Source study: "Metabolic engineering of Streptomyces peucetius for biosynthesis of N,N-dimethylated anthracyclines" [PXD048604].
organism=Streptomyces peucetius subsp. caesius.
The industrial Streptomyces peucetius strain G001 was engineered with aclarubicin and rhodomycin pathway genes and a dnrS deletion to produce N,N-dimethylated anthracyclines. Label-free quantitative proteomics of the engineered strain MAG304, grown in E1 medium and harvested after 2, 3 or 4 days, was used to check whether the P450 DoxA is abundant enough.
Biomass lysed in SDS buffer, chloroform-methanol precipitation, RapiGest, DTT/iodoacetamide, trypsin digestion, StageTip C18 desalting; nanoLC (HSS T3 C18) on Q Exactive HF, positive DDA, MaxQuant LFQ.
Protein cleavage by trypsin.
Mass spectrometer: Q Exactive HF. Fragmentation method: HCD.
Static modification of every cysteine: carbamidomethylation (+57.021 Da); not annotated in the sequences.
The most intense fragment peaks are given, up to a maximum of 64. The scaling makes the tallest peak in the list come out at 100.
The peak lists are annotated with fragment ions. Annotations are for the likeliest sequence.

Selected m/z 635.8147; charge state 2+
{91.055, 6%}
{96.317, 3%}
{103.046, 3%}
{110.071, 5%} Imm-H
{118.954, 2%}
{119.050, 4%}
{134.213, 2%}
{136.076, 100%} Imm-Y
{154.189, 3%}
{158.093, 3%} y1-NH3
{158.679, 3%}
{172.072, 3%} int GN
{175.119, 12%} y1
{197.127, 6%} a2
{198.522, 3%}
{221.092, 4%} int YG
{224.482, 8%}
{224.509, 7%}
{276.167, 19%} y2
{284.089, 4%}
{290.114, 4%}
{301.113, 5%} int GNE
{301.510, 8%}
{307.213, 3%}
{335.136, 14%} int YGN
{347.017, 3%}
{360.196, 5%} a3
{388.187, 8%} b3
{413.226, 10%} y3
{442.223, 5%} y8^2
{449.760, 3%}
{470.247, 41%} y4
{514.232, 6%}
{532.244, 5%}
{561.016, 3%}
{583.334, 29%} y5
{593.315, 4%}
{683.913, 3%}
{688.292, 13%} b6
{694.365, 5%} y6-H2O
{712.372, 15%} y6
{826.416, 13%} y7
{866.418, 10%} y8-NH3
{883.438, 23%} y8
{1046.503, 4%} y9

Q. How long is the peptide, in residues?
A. A total of 11 residues.

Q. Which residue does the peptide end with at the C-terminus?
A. That is arginine (R).

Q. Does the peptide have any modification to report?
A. The answer is yes: cyclisation to pyroglutamate on the N-terminus.

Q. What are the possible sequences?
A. (-17.03)-QLYGNELGHTR, secure, 99%